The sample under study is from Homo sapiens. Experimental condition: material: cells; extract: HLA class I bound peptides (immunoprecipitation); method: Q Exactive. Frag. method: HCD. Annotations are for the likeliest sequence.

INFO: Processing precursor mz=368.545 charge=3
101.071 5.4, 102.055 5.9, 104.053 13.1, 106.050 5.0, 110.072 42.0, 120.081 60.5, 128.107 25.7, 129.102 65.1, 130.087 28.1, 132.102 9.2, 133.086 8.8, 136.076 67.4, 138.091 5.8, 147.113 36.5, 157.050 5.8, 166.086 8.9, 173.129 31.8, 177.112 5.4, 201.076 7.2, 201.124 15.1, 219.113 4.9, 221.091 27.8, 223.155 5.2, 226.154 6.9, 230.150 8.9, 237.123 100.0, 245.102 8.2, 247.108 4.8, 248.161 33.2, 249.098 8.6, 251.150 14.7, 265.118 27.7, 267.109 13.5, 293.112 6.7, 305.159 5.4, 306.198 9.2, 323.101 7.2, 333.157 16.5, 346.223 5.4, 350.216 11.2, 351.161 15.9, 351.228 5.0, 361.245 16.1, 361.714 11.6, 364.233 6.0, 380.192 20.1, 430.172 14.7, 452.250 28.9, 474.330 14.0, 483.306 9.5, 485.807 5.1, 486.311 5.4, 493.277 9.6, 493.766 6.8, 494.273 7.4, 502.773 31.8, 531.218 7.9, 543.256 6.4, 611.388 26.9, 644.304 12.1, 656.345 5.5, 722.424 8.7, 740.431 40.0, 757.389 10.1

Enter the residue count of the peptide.
It contains 9 residues.

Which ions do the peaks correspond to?
147.113 → y1 +K
248.161 → y2 +T
361.245 → y3 +I
474.330 → y4 +L
611.388 → y5 +H
306.198 → y5^2+
740.431 → y6 +E
452.250 → y7^2+ +Y
502.773 → y8^2+ +T
201.124 → b2 +VT
129.102 → y1-H2O
130.087 → y1-NH3
230.150 → y2-H2O
722.424 → y6-H2O
361.714 → y6-H2O^2+
493.766 → y8-H2O^2+
173.129 → a2
223.155 → int(HL-CO)
237.123 → int(TY-CO)
247.108 → int(TY-H2O)
249.098 → int(EH-H2O)
251.150 → int(HL)
265.118 → int(TY)
267.109 → int(EH)
293.112 → int(YE)
364.233 → int(HLI)
380.192 → int(EHL)
430.172 → int(YEH)
493.277 → int(EHLI)
531.218 → int(TYEH)
543.256 → int(YEHL)
102.055 → Imm-E
110.072 → Imm-H
136.076 → Imm-Y

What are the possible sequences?
VTYEHLITK, 0.99

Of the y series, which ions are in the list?
y1, y2, y3, y4, y5, y6, y7 and y8.